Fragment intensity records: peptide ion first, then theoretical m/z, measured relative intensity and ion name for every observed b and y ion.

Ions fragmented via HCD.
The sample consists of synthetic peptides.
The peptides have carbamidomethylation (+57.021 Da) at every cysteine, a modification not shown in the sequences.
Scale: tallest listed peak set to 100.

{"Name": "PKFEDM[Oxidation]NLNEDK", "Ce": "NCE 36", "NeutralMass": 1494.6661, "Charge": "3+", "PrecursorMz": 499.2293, "mz": [147.11, 226.15, 262.14, 309.15, 309.66, 373.22, 382.67, 391.18, 439.69, 502.27, 505.23, 617.29, 618.31, 699.81, 732.35, 764.33, 878.37, 879.39], "rel": [40.0, 30.0, 87.0, 9.0, 3.0, 14.0, 4.0, 26.0, 6.0, 16.0, 100.0, 22.0, 43.0, 2.0, 20.0, 14.0, 17.0, 9.0], "assignment": ["y1", "b2", "y2", "b5++", "y5++", "b3", "b6++", "y3", "b7++", "b4", "y4", "b5", "y5", "y11++", "y6", "b6", "b7", "y7"]}

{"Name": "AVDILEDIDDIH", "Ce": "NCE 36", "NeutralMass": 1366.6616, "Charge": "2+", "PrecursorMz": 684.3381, "mz": [156.08, 171.11, 269.16, 286.14, 384.19, 399.22, 499.21, 612.30, 856.37, 969.45, 1082.54, 1197.56], "rel": [100.0, 25.0, 20.0, 73.0, 8.0, 9.0, 11.0, 7.0, 11.0, 11.0, 1.0, 2.0], "assignment": ["y1", "b2", "y2", "b3", "y3", "b4", "y4", "y5", "y7", "y8", "y9", "y10"]}

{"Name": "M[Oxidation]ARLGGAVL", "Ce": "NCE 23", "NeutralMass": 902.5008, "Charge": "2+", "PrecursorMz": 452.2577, "mz": [132.10, 231.17, 337.18, 386.71, 602.31, 673.35, 772.41], "rel": [34.0, 11.0, 22.0, 18.0, 3.0, 100.0, 67.0], "assignment": ["y1", "y2", "b7++", "b8++", "b6", "b7", "b8"]}

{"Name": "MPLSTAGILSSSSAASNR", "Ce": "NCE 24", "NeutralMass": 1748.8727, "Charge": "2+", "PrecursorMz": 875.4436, "mz": [175.12, 342.18, 429.22, 447.23, 530.26, 601.30, 605.30, 658.32, 692.33, 771.41, 779.36, 809.92, 866.40, 884.49, 979.48, 1092.56, 1149.59, 1220.62, 1321.67, 1408.70], "rel": [10.0, 49.0, 19.0, 13.0, 19.0, 37.0, 13.0, 17.0, 13.0, 39.0, 28.0, 34.0, 79.0, 40.0, 100.0, 12.0, 79.0, 35.0, 21.0, 28.0], "assignment": ["y1", "b3", "b4", "y4", "b5", "b6", "y6", "b7", "y7", "b8", "y8", "y17++", "y9", "b9", "y10", "y11", "y12", "y13", "y14", "y15"]}

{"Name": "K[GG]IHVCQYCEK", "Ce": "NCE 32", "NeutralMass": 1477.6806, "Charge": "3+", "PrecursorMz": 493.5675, "mz": [147.11, 247.15, 276.16, 300.13, 356.23, 376.70, 436.19, 440.73, 444.17, 493.29, 493.71, 562.24, 592.36, 599.25, 618.78, 727.31, 752.39, 880.45, 887.34, 986.41, 1123.47, 1236.55], "rel": [18.0, 3.0, 12.0, 3.0, 1.0, 2.0, 44.0, 2.0, 11.0, 11.0, 4.0, 100.0, 2.0, 63.0, 29.0, 30.0, 2.0, 2.0, 57.0, 30.0, 15.0, 3.0], "assignment": ["y1", "b3++", "y2", "y4++", "b2", "b5++", "y3", "b6++", "y6++", "b3", "y7++", "y8++", "b4", "y4", "y9++", "y5", "b5", "b6", "y6", "y7", "y8", "y9"]}

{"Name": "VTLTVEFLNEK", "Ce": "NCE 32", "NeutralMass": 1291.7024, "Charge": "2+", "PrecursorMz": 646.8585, "mz": [147.11, 201.12, 276.16, 314.21, 390.20, 415.26, 490.26, 503.28, 650.35, 779.39, 878.46, 979.51, 1092.59, 1193.64], "rel": [7.0, 59.0, 8.0, 3.0, 43.0, 13.0, 1.0, 22.0, 42.0, 68.0, 64.0, 100.0, 53.0, 16.0], "assignment": ["y1", "b2", "y2", "b3", "y3", "b4", "y8++", "y4", "y5", "y6", "y7", "y8", "y9", "y10"]}

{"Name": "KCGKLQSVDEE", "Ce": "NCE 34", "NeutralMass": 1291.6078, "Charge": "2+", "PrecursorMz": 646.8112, "mz": [148.06, 277.10, 289.13, 346.15, 358.20, 392.13, 401.72, 451.25, 474.25, 508.76, 573.28, 578.23, 587.33, 706.29, 715.39, 802.42, 819.37, 901.49, 1004.49, 1016.52, 1145.56, 1164.52], "rel": [55.6, 22.2, 20.4, 16.7, 5.6, 31.5, 9.3, 20.4, 25.9, 100.0, 46.3, 9.3, 22.2, 3.7, 37.0, 20.4, 7.4, 42.6, 24.1, 37.0, 11.1, 29.6], "assignment": ["y1", "y2", "b2", "b3", "b6++", "y3", "b7++", "b8++", "b4", "b9++", "b10++", "y5", "b5", "y6", "b6", "b7", "y7", "b8", "y9", "b9", "b10", "y10"]}

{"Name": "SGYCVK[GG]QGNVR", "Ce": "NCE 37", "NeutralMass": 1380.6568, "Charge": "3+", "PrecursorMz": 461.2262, "mz": [145.06, 175.12, 274.19, 308.12, 388.23, 408.23, 445.25, 457.76, 468.15, 537.78, 567.22, 573.31, 815.45, 914.52, 1074.55], "rel": [15.0, 29.0, 14.0, 15.0, 11.0, 8.0, 100.0, 2.0, 8.0, 2.0, 3.0, 87.0, 27.0, 10.0, 4.0], "assignment": ["b2", "y1", "y2", "b3", "y3", "y6++", "y4", "y7++", "b4", "y8++", "b5", "y5", "y6", "y7", "y8"]}